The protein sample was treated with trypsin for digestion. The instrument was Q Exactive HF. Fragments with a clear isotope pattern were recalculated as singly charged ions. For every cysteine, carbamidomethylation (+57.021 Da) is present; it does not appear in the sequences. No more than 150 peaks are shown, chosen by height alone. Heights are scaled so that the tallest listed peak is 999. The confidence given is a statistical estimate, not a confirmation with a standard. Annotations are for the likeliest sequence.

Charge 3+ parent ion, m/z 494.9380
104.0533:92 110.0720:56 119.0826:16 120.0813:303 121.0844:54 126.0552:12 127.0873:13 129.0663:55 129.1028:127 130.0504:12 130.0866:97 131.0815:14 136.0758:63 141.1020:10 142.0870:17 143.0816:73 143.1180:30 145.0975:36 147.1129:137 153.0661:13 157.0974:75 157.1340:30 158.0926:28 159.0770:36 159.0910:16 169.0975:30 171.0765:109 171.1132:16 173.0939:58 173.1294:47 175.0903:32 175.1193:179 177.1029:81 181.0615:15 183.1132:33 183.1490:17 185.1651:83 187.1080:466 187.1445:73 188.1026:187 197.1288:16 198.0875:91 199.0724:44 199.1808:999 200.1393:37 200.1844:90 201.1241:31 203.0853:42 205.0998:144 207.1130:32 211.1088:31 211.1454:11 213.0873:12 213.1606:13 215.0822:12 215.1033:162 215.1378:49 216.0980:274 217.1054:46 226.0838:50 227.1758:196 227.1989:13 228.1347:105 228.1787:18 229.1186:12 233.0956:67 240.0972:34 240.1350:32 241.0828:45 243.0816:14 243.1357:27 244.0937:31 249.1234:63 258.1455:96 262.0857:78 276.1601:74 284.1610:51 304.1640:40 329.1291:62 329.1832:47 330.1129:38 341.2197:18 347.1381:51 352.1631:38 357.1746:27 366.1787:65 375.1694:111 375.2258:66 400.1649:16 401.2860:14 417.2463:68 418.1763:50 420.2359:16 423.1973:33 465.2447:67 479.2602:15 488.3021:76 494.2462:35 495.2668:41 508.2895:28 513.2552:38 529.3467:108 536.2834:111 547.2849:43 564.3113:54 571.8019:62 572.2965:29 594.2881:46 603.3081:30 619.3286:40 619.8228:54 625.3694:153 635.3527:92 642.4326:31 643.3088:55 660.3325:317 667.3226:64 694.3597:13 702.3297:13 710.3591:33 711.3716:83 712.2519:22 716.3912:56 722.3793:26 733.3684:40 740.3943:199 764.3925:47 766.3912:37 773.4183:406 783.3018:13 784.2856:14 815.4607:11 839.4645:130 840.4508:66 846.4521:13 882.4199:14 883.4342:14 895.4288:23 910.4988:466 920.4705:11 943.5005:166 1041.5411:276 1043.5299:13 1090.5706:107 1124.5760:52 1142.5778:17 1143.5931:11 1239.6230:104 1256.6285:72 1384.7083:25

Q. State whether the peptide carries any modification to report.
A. No, none.

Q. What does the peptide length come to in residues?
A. A total of 13 residues.

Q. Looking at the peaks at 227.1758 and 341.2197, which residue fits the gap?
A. The residue matching the gap of 114.0439 is asparagine (N), residue mass 114.0429.

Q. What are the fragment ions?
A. y1 at 147.1129, y2 at 276.1601, y3 at 375.2258, y4 at 488.3021, y5 at 625.3694, y6 at 740.3943, y7 at 839.4645, y7^2 at 420.2359, y8 at 910.4988, y9 at 1041.5411, y10 at 1142.5778, y10^2 at 571.8019, y11 at 1256.6285, b2 at 227.1758, b3 at 341.2197, y1-18 at 129.1028, y1-17 at 130.0866, y2-18 at 258.1455, y6-18 at 722.3793, y10-18 at 1124.5760, y11-17 at 1239.6230, y11-18^2 at 619.8228, b10-18 at 1090.5706, b12-17^2 at 660.3325, a2 at 199.1808, internal-NTM-18 at 329.1291, internal-INT at 329.1832, internal-NTM at 347.1381, internal-VDH at 352.1631, internal-DHL at 366.1787, internal-NTMA at 418.1763, internal-AVDH at 423.1973, internal-VDHL at 465.2447, internal-HLVE at 479.2602, immonium M at 104.0533, immonium H at 110.0720, a2+i at 200.1844, b2+i at 228.1787

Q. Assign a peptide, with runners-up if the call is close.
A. LINTMAVDHLVEK (confidence 0.99)